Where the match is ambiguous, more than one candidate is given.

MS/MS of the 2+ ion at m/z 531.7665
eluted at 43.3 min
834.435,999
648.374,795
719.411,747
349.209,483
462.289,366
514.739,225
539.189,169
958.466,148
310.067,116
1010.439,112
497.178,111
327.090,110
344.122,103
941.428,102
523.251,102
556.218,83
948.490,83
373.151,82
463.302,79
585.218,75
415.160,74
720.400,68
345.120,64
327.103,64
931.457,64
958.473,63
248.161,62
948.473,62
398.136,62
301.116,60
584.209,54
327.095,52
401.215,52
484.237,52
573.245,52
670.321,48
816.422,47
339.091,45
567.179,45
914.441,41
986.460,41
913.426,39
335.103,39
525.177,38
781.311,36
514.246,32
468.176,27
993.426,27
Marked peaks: {"y2+": 248.161, "internal NDA": 301.116, "b3-NH3+": 327.095, "b3+": 344.122, "y3+": 349.209, "internal DAW": 373.151, "b4-NH3+": 398.136, "b4+": 415.160, "y4+": 462.289, "precursor-NH3++": 523.251, "b5-NH3+": 584.209, "y5+": 648.374, "y6+": 719.411, "y7-H2O+": 816.422, "y7+": 834.435, "y8-NH3+": 931.457, "y8+": 948.473}
Proposed sequence: NNDAWITTK
Reliability: 99%
Modified residues: none
Monoisotopic mass: 1061.5142 Da
Mass error: +4.0 ppm
Share of listed intensity explained: 65%
Residues whose order the peaks leave open: T8-K9

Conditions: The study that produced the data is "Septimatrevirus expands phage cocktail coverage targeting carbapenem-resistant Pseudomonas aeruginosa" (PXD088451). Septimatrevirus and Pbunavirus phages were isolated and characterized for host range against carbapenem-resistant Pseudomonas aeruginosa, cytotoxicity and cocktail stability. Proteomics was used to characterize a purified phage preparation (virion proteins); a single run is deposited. Enzyme: trypsin. The instrument was timsTOF HT.